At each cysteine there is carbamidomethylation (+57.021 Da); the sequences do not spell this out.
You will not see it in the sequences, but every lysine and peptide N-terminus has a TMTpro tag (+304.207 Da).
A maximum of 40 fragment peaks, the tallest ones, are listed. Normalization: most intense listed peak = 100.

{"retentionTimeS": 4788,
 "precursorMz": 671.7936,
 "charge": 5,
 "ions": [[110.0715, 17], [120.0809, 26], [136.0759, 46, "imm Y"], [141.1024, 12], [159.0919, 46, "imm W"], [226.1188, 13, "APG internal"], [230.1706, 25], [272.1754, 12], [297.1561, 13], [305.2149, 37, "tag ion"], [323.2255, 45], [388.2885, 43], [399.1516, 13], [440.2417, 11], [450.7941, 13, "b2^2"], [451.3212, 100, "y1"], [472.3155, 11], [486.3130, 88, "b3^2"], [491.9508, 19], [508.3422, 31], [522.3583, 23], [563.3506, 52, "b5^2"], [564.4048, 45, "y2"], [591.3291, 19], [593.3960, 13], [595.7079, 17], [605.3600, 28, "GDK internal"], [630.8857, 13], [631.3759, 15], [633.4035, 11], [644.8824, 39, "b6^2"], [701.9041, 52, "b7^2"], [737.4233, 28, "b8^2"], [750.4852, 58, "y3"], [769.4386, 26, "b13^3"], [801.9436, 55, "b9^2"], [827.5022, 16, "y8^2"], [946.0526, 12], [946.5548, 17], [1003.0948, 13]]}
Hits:
1. KYAPGYNAEVGDKWIWLK	99%
Modified residues: only the fixed ones
Chemical formula: C135[13C]28H248N28[15N]8O38
Calculated monoisotopic mass: 3353.9282 Da
Cleavages seen: 12 of 17
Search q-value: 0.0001
Precursor neutral mass: 3353.932 Da

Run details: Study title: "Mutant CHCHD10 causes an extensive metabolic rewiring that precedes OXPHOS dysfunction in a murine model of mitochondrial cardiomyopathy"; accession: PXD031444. Source species: Mus musculus. Sample details: material: heart. Digestion protease: trypsin. Mass spectrometer Orbitrap Fusion Lumos, fragmentation HCD.